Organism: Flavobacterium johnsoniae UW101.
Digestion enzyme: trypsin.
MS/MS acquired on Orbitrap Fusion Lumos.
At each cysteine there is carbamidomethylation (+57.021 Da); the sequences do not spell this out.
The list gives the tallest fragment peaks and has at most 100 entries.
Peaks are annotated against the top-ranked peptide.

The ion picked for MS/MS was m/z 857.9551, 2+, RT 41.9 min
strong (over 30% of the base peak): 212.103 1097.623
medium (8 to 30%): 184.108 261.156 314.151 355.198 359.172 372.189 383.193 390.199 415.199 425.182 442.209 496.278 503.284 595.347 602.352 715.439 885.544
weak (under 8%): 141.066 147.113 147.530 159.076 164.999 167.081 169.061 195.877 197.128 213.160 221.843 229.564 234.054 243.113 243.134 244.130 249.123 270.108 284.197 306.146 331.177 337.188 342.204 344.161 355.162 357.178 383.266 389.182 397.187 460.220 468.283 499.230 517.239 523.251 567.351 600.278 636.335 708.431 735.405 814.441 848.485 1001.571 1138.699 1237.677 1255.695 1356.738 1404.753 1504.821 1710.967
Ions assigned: 147.113 y1; 261.156 y2; 390.199 y3; 503.284 y4; 602.352 y5; 715.439 y6; 885.544 y8; 1097.623 y10; 1255.695 y12; 1356.738 y13; 212.103 b2; 359.172 b3; 460.220 b4; 517.239 b5; 244.130 y2-17; 372.189 y3-18; 1237.677 y12-18; 442.209 b4-18; 499.230 b5-18; 600.278 b6-18; 184.108 a2; 331.177 a3; 141.066 internal TG-18; 159.076 internal TG; 213.160 internal IV; 243.134 internal IE; 249.123 internal FT; 270.108 internal PDG; 284.197 internal GLI; 306.146 internal FTG; 342.204 internal VIE; 357.178 internal IEN; 383.193 internal PDGL; 383.266 internal GLIV; 496.278 internal PDGLI; 595.347 internal PDGLIV
Hits:
- [Delta:H(2)C(2)]-ANFTGTPDGLIVIENK: 90%
Calculated mass: 1713.8938 Da; Mass error: +1.1 ppm; Intensity explained: 74%; Bond coverage: 12 of 15; Observed mass: 1713.896 Da; Residues whose order the peaks leave open: A1-N2, P7-D8, G9-L10